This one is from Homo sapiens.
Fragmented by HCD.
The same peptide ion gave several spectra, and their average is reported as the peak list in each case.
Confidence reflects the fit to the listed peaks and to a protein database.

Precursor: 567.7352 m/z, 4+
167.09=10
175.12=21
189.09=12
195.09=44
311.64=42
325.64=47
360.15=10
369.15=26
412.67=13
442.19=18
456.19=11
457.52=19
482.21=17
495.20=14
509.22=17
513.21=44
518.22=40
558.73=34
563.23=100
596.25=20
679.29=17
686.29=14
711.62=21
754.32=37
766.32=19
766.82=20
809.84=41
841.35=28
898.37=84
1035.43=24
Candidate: HGSSSGHSSSHGQHGSGTSC(cam)SSR (99%)
Modifications: carbamidomethylation on C20
Theoretical neutral mass: 2266.9118 Da
Explained intensity: 83%
Bonds covered: 15 of 22
Peak annotations:
167.09=10 [a2]
175.12=21 [y1]
189.09=12 [internal TS]
195.09=44 [b2]
311.64=42 [?]
325.64=47 [b7 2+]
360.15=10 [b8-H2O 2+]
369.15=26 [b4]
412.67=13 [b9 2+]
442.19=18 [?]
456.19=11 [b5]
457.52=19 [b14 3+]
482.21=17 [?]
495.20=14 [b6-H2O]
509.22=17 [y4]
513.21=44 [b6]
518.22=40 [y10 2+]
558.73=34 [?]
563.23=100 [precursor-H2O 4+]
596.25=20 [y5]
679.29=17 [y13 2+]
686.29=14 [?]
711.62=21 [?]
754.32=37 [y7]
766.32=19 [y15 2+]
766.82=20 [y15 2+ iso1]
809.84=41 [y16 2+]
841.35=28 [y8]
898.37=84 [y9]
1035.43=24 [y10]